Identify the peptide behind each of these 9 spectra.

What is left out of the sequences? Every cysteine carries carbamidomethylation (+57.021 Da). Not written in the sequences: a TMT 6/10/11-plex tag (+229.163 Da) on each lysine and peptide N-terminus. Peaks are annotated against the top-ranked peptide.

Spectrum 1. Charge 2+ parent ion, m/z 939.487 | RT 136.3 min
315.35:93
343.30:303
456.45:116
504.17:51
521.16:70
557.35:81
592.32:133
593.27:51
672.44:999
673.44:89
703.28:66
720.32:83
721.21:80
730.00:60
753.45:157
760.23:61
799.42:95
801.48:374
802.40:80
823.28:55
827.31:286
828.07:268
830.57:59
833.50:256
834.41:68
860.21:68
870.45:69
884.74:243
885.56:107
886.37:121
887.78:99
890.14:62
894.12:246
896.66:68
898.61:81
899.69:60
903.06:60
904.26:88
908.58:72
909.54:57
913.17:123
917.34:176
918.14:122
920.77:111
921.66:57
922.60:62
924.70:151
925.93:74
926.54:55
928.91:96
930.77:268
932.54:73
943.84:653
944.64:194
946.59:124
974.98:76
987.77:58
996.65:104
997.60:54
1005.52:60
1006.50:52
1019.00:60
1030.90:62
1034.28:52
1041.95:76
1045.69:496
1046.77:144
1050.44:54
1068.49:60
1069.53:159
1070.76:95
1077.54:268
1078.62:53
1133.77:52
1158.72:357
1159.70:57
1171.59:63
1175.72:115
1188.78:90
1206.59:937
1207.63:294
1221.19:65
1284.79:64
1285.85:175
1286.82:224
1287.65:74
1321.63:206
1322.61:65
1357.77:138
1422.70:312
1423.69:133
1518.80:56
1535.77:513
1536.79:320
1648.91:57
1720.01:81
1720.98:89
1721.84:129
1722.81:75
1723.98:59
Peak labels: 521.16 y4; 592.32 y5; 720.32 y6; 833.50 y7; 946.59 y8; 1077.54 y9; 1206.59 y10; 1321.63 y11; 1422.70 y12; 1535.77 y13; 343.30 b1; 456.45 b2; 557.35 b3; 672.44 b4; 801.48 b5; 932.54 b6; 1045.69 b7; 1158.72 b8; 1286.82 b9; 1357.77 b10; 504.17 y4-NH3; 703.28 y6-NH3; 1518.80 y13-NH3; 315.35 a1; 930.77 p-H2O²⁺; 593.27 y5+i; 673.44 b4+i; 802.40 b5+i; 834.41 y7+i; 1046.77 b7+i; 1078.62 y9+i; 1159.70 b8+i; 1207.63 y10+i; 1287.65 b9+i; 1322.61 y11+i; 1423.69 y12+i; 1536.79 y13+i
Peptide: ILTDEMLLQACEGR
Est. probability: 0.99
Intensity explained: 55%
From protein: G patch domain-containing protein 4 (GPATCH4, Q5T3I0)

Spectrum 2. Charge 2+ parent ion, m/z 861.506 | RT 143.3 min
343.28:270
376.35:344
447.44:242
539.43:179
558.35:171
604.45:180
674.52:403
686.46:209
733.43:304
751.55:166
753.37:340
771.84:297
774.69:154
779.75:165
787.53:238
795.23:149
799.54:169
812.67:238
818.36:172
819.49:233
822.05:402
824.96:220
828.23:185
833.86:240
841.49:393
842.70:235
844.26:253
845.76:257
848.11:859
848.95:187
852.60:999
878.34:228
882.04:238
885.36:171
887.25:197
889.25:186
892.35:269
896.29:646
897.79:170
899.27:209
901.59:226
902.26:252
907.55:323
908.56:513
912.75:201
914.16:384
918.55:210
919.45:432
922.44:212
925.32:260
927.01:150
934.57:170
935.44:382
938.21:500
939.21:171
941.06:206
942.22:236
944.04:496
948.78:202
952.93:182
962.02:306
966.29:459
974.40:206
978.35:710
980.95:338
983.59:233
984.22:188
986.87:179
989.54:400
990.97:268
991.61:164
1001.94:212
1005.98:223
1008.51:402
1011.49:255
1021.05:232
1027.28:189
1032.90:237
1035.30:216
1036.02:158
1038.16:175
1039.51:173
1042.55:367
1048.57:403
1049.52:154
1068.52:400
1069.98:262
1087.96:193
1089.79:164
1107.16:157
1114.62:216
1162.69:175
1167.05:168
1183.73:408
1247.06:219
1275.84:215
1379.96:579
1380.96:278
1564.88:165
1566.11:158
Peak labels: 376.35 y1; 447.44 y2; 674.52 y4; 787.53 y5; 989.54 y7; 604.45 b3; 733.43 b4; 935.44 b6; 1048.57 b7; 1162.69 b8; 1275.84 b9; 918.55 b6-NH3; 852.60 p-H2O²⁺; 1049.52 b7+i
Peptide: NLFEMAINLAK
Est. probability: 0.90
Intensity explained: 17%
From protein: Vacuolar protein sorting-associated protein 11 homolog (VPS11, Q9H270)

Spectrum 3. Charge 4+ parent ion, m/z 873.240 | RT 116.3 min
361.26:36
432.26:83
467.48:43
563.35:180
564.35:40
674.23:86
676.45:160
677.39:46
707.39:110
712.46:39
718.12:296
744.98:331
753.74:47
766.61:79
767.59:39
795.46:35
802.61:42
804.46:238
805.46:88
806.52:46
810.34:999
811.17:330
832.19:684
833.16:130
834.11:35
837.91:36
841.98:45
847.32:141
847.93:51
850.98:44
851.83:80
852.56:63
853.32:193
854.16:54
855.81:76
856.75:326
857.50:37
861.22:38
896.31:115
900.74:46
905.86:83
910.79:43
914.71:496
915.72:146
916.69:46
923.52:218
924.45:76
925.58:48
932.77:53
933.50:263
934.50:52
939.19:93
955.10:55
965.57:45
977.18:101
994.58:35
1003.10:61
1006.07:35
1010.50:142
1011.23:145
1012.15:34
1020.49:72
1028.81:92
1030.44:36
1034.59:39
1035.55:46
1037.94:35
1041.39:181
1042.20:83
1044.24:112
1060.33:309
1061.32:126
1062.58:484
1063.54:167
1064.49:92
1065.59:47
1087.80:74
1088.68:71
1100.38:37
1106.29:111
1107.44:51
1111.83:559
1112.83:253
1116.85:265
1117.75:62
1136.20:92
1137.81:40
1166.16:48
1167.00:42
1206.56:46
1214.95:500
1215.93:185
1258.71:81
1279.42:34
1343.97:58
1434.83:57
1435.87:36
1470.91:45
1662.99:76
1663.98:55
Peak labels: 712.46 y6; 923.52 y8; 1434.83 y11; 718.12 y11²⁺; 1662.99 y13; 832.19 y13²⁺; 1010.50 y14²⁺; 674.23 y14³⁺; 1060.33 y15²⁺; 707.39 y15³⁺; 1116.85 y16²⁺; 744.98 y16³⁺; 1166.16 y17²⁺; 1214.95 y18²⁺; 810.34 y18³⁺; 1279.42 y19²⁺; 853.32 y19³⁺; 1343.97 y20²⁺; 896.31 y20³⁺; 939.19 y21³⁺; 1044.24 y24³⁺; 361.26 b1; 432.26 b2; 563.35 b3; 676.45 b4; 804.46 b5; 933.50 b6; 1062.58 b7; 1258.71 b9; 1470.91 b11; 914.71 b12²⁺; 1028.81 b14²⁺; 856.75 b17³⁺; 1041.39 b22³⁺; 1034.59 a7; 564.35 b3+i; 677.39 b4+i; 805.46 b5+i; 924.45 y8+i; 934.50 b6+i; 1063.54 b7+i; 1435.87 y11+i; 1663.98 y13+i
Peptide: MAMLQEEPVIVKPMPGKPNTQNPPR
Est. probability: 0.99
Intensity explained: 63%
From protein: Transport and Golgi organization protein 1 homolog (MIA3, Q5JRA6)

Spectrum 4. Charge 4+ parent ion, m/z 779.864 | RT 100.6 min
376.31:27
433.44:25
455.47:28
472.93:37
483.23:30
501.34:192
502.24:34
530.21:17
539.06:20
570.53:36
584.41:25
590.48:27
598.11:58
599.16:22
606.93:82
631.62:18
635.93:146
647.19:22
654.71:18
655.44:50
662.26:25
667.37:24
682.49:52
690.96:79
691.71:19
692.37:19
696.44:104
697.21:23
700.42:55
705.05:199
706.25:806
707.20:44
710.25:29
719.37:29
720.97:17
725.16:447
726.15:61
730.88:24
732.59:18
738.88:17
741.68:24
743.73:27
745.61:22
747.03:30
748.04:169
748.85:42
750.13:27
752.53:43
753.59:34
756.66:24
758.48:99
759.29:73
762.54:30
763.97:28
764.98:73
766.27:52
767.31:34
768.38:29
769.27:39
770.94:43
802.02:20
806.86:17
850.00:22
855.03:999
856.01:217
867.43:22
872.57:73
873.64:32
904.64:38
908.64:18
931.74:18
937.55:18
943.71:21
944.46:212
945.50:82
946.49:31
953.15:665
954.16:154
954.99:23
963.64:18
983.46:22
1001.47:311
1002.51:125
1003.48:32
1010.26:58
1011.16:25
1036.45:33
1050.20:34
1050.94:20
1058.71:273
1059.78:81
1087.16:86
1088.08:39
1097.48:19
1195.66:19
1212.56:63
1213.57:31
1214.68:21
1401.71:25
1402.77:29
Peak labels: 855.03 y15²⁺; 953.15 y17²⁺; 635.93 y17³⁺; 1058.71 y19²⁺; 706.25 y19³⁺; 1087.16 y20²⁺; 501.34 b3; 758.48 b5; 944.46 b6; 1001.47 b7; 1212.56 b9; 606.93 b9²⁺; 705.05 b11²⁺; 983.46 b7-H2O; 725.16 y13²⁺ or y20³⁺; 502.24 b3+i; 945.50 b6+i; 1002.51 b7+i; 1213.57 b9+i
Peptide: SPSPCWGPNPVPYPGDLGCHESSPHR
Est. probability: 0.90
Intensity explained: 61%
From protein: Keratinocyte proline-rich protein (KPRP, Q5T749)

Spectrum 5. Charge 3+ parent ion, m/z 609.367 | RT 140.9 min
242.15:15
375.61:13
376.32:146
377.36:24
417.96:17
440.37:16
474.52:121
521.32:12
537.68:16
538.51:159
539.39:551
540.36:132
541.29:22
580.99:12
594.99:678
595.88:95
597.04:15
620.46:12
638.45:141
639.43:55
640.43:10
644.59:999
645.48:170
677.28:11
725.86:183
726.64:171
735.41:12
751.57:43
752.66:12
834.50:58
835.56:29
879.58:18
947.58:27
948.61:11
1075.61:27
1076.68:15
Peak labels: 376.32 y1; 539.39 y2; 638.45 y3; 751.57 y4; 879.58 y5; 735.41 b4; 834.50 b5; 947.58 b6; 474.52 b6²⁺; 1075.61 b7; 538.51 b7²⁺; 594.99 b8²⁺; 644.59 b9²⁺; 725.86 b10²⁺; 377.36 y1+i; 540.36 y2+i; 639.43 y3+i; 752.66 y4+i; 835.56 b5+i; 948.61 b6+i; 1076.68 b7+i
Peptide: YVDQVLQLVYK
Est. probability: 0.99
Intensity explained: 85%
From protein: Cation-independent mannose-6-phosphate receptor (IGF2R, P11717)

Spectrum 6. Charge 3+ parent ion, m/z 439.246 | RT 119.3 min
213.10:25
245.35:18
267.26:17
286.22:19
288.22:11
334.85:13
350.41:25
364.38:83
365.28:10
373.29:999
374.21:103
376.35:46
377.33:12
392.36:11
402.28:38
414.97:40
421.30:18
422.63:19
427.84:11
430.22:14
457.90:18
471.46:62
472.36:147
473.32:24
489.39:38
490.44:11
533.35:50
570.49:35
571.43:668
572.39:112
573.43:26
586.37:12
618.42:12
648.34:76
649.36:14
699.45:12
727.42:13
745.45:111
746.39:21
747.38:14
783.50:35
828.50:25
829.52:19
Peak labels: 402.28 y3; 533.35 y4; 648.34 y5; 745.45 y6; 373.29 y6²⁺; 472.36 b2; 783.50 b5; 364.38 y6-H2O²⁺; 571.43 b3 or b8²⁺; 473.32 b2+i; 649.36 y5+i; 746.39 y6+i
Peptide: LEVPDMNIR
Est. probability: 0.99
Intensity explained: 73%
From protein: Neuroblast differentiation-associated protein AHNAK (AHNAK, Q09666)

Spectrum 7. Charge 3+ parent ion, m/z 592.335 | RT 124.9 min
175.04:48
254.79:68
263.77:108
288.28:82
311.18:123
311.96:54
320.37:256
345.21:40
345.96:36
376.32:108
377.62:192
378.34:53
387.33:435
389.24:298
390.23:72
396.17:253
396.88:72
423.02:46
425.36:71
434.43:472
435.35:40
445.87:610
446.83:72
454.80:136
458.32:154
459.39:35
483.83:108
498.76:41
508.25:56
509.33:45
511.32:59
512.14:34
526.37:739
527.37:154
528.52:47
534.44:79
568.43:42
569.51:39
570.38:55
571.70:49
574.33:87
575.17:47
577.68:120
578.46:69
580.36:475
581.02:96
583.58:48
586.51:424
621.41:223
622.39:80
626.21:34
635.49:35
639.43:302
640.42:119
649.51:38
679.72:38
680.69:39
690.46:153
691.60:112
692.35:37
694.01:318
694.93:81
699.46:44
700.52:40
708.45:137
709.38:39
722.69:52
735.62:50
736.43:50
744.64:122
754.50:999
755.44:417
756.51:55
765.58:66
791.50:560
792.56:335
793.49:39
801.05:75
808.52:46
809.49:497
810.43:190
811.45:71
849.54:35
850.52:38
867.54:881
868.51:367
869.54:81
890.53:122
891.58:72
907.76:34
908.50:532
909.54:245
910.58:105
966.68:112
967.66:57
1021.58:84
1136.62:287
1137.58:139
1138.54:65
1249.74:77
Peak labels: 288.28 y2; 389.24 y3; 526.37 y4; 263.77 y4²⁺; 639.43 y5; 320.37 y5²⁺; 754.50 y6; 377.62 y6²⁺; 867.54 y7; 434.43 y7²⁺; 966.68 y8; 483.83 y8²⁺; 534.44 y9²⁺; 577.68 y10²⁺; 345.21 b1; 458.32 b2; 621.41 b3; 708.45 b4; 809.49 b5; 908.50 b6; 454.80 b6²⁺; 1021.58 b7; 511.32 b7²⁺; 1136.62 b8; 1249.74 b9; 694.01 b10²⁺; 744.64 b11²⁺; 801.05 b12²⁺; 849.54 y7-H2O; 850.52 y7-NH3; 690.46 b4-H2O; 791.50 b5-H2O; 890.53 b6-H2O; 445.87 b6-H2O²⁺; 311.18 b3²⁺ or y5-H2O²⁺; 586.51 p-H2O³⁺; 390.23 y3+i; 459.39 b2+i; 527.37 y4+i; 640.42 y5+i; 709.38 b4+i; 755.44 y6+i; 792.56 b5-H2O+i; 810.43 b5+i; 868.51 y7+i; 891.58 b6-H2O+i; 909.54 b6+i; 967.66 y8+i; 1137.58 b8+i
Peptide: DIYSTVIDIHTLR
Est. probability: 0.99
Intensity explained: 75%
From protein: Transmembrane protein 200A (TMEM200A, Q86VY9)

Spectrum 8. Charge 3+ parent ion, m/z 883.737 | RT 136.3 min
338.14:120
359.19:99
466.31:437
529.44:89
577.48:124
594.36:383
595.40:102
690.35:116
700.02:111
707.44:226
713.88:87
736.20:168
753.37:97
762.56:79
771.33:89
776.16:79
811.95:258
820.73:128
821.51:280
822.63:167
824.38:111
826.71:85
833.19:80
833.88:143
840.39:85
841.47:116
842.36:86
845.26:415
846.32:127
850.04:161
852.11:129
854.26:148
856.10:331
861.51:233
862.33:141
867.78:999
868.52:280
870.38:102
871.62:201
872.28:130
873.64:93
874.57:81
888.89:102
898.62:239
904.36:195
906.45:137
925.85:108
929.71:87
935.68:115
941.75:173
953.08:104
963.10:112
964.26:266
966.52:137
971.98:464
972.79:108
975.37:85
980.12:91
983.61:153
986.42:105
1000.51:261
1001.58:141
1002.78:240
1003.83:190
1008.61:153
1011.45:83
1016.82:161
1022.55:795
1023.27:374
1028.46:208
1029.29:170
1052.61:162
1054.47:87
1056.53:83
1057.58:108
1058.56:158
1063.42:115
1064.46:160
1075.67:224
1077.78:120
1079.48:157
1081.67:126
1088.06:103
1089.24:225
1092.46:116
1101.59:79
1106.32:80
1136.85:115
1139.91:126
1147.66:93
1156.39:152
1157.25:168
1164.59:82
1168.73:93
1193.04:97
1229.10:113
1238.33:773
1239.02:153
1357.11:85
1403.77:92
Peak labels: 338.14 y2; 466.31 y3; 594.36 y4; 707.44 y5; 983.61 y7; 736.20 y11²⁺; 359.19 b1; 577.48 b3; 690.35 b4; 821.51 b5; 935.68 b6; 1064.46 b7; 833.88 b12²⁺; 898.62 b13²⁺; 971.98 b14²⁺; 1092.46 b16²⁺; 1238.33 b18²⁺; 595.40 y4+i; 822.63 b5+i
Peptide: EFAIMNEDQDDEEFLQQYR
Est. probability: 0.99
Intensity explained: 25%
From protein: Phosducin-like protein (PDCL, Q13371)

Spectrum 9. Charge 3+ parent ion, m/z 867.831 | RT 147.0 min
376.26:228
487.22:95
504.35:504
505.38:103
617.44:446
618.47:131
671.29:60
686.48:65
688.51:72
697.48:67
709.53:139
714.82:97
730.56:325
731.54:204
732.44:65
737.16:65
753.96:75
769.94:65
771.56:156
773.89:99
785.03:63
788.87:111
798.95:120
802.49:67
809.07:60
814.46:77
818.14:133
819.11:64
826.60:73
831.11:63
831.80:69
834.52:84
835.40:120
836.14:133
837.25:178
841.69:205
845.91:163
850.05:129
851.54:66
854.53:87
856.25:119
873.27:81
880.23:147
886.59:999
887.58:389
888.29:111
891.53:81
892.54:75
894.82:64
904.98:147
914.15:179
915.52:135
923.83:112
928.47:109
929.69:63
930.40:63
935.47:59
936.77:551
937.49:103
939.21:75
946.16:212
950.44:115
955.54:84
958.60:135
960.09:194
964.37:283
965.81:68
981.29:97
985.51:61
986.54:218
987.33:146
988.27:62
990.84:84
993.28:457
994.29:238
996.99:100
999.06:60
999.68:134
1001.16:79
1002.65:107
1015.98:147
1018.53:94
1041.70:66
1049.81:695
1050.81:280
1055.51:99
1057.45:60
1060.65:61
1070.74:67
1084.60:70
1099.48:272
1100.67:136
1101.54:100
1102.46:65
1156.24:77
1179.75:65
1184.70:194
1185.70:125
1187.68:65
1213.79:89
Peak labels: 376.26 y1; 504.35 y2; 617.44 y3; 730.56 y4; 1060.65 y7; 709.53 y10²⁺; 958.60 y15²⁺; 686.48 b4; 886.59 b6; 1070.74 b8; 1184.70 b9; 714.82 b11²⁺; 771.56 b12²⁺; 851.54 b13²⁺; 880.23 b14²⁺; 936.77 b15²⁺; 993.28 b16²⁺; 1049.81 b17²⁺; 826.60 y5-NH3; 505.38 y2+i; 618.47 y3+i; 887.58 b6+i; 1185.70 b9+i
Peptide: LDDLSLPSNPFLCGILIQK
Est. probability: 0.99
Intensity explained: 42%
From protein: Zinc finger FYVE domain-containing protein 16 (ZFYVE16, Q7Z3T8)

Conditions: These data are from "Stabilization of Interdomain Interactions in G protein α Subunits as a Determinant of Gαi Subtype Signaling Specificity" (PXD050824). Organism of origin: Homo sapiens. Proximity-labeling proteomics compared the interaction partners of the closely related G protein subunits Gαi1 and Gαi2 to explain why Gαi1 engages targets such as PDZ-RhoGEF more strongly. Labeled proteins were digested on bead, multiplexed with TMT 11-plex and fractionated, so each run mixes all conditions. Enzyme: trypsin. Precursors were fragmented using CID; instrument: Orbitrap Fusion. Fragment m/z values are accurate only to about 0.5.